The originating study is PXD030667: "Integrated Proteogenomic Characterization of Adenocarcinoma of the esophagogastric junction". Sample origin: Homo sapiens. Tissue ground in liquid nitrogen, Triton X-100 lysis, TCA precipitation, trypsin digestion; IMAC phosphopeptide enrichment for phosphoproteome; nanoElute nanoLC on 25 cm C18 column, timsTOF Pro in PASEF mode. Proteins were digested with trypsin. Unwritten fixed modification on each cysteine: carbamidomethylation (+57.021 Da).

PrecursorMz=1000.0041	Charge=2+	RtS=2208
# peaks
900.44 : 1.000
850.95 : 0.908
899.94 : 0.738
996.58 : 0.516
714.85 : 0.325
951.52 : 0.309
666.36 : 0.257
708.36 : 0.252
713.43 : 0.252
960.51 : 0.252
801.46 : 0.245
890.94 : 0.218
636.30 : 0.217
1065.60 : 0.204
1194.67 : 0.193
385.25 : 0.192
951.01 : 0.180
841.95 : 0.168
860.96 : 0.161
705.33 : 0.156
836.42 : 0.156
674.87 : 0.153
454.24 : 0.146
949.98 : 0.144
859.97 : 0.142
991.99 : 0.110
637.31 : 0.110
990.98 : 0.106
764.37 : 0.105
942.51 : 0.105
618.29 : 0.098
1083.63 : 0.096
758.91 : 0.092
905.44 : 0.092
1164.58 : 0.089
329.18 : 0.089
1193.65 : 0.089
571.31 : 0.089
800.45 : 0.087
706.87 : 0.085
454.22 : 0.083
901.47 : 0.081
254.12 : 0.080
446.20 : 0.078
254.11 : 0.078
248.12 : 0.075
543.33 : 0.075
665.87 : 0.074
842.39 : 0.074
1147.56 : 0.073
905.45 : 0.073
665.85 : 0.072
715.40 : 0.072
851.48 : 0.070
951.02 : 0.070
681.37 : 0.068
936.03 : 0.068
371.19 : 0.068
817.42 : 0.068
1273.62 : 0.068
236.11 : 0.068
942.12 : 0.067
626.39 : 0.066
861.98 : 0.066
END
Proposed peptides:
1. TVPSSVHQS(+79.97)PVSSLQPIR, probability 0.99
Modified residues: phosphorylation on S9
Chemical formula: C83H140N25O30P
Precursor mass error: +0.0 ppm
Bond coverage: 10 of 17
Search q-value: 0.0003
Protein's organism: Homo sapiens
Cleavage: one end was not made by the enzyme
Residues whose order the peaks leave open: T1-V2, P3-S5, P10-V11, L14-Q15, P16-R18
Labelled peaks:
329.18,internal SLQ
385.25,y(3)+
454.24,b(5)-H2O+
571.31,b(6)+
626.39,y(5)+
636.30,internal PSSVHQ
637.31,y(11)-H2O++
665.87,y(12)-H3PO4++
708.36,b(7)+
713.43,y(6)+
714.85,y(12)++
715.40,y(13)-H3PO4++
758.91,y(14)-H3PO4++
764.37,y(13)++
800.45,y(7)+
836.42,b(8)+
842.39,y(15)-H2O++
850.95,y(16)-H3PO4++
890.94,y(16)-H2O++
899.94,y(16)++
900.44,y(16)++ isotope
905.45,b(9)-H3PO4+
951.02,parent-H3PO4++
990.98,parent-H2O++
996.58,y(9)+
1065.60,y(10)-H3PO4+
1193.65,y(11)-H3PO4+
1273.62,y(11)-H2O+